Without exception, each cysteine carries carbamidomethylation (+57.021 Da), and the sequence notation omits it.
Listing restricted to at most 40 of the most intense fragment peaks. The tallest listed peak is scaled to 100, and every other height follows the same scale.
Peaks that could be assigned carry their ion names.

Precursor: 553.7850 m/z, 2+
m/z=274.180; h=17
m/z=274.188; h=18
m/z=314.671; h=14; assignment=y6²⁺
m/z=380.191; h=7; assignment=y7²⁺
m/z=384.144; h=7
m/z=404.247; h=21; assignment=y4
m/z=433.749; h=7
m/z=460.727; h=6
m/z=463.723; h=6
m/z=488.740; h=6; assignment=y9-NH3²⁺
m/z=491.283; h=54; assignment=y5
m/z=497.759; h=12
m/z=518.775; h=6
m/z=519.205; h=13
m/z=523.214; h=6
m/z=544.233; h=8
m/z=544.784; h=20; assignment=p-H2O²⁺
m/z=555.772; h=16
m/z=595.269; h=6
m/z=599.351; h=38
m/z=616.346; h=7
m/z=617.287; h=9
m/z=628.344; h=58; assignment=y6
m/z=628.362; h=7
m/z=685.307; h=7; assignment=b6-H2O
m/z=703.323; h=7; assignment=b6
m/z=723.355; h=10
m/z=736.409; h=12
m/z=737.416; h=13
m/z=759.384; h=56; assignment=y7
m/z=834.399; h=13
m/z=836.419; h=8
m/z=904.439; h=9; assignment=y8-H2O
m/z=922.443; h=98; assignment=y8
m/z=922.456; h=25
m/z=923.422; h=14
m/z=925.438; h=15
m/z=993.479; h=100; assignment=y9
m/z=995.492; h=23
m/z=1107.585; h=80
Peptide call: IAYMHSLGSK
Conf.: confident, 99%
Chemical formula: C49H79N13O14S
Mass error: -3.2 ppm
Bonds covered: 6 of 9
Neutral mass: 1105.555 Da
Cleavage: one end was not made by the enzyme
Stretches of unproven order: L7-K10

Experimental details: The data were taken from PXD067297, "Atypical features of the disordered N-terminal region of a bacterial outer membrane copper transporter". Source species: Caulobacter vibrioides NA1000. The protease here was trypsin. Instrument of acquisition: timsTOF Pro.